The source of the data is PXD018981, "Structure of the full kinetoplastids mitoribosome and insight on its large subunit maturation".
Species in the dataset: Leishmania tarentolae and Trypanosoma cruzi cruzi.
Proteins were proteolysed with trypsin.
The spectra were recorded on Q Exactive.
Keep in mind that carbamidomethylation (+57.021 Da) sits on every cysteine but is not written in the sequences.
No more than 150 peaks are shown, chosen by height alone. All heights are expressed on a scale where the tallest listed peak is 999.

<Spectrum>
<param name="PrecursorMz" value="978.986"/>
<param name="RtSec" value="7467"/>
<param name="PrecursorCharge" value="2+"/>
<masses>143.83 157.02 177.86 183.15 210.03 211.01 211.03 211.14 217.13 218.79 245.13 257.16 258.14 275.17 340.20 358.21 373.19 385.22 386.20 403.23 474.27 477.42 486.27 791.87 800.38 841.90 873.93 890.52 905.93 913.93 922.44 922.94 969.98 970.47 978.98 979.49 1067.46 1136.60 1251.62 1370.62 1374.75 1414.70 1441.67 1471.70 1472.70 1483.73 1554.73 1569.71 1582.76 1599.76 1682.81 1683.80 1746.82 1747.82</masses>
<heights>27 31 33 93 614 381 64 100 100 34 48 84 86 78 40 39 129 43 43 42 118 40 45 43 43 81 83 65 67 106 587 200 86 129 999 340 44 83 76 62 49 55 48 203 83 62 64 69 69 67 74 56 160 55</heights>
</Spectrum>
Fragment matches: 275.17 = y2, 403.23 = y3, 474.27 = y4, 890.52 = y7, 1136.60 = y9, 1251.62 = y10, 1414.70 = y11, 1471.70 = y12, 1599.76 = y13, 800.38 = y13^2, 1746.82 = y14, 873.93 = y14^2, 922.44 = y15^2, 211.14 = b2, 358.21 = b3, 486.27 = b4, 1067.46 = b9, 1370.62 = b11, 1483.73 = b12, 1554.73 = b13, 1682.81 = b14, 841.90 = b14^2, 905.93 = b15^2, 257.16 = y2-H2O, 258.14 = y2-NH3, 385.22 = y3-H2O, 386.20 = y3-NH3, 1582.76 = y13-NH3, 791.87 = y13-NH3^2, 913.93 = y15-NH3^2, 340.20 = b3-H2O, 183.15 = a2, 969.98 = p-H2O^2, 970.47 = p-NH3^2, 978.98 = p^2, 217.13 = int(PF-CO), 245.13 = int(PF), 373.19 = int(PFQ), 922.94 = y15^2 13C, 979.49 = p^2 13C, 1472.70 = y12 13C, 1747.82 = y14 13C
Candidate: IPFQGYDMDRFLAQQK
Match confidence: confident
Modified residues: none
Molecular formula: C89H133N23O25S
Intensity explained: 78%
Cleavages seen: 13 of 15
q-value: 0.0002
Observed mass: 1955.957 Da